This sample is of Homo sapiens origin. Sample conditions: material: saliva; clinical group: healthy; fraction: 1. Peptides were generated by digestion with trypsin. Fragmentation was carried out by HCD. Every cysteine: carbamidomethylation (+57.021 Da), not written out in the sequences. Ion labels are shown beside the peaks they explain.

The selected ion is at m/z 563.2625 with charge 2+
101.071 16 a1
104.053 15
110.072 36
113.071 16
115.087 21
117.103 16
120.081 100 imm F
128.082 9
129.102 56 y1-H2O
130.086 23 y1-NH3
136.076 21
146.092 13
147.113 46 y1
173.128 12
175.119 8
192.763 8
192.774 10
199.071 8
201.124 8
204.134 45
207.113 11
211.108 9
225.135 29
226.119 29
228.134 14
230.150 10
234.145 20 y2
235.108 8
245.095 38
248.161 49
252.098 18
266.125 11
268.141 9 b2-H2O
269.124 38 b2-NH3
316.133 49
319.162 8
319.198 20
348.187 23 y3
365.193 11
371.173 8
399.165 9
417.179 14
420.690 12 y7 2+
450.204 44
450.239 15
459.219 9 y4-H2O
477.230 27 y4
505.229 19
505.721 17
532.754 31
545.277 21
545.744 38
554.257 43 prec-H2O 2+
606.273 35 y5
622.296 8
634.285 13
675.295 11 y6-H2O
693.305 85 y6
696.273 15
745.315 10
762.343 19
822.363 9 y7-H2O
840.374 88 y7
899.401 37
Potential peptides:
* QR(cit)FSEENSK (moderate, 75%)
* Q(deam)RFSEENSK (very low, 20%)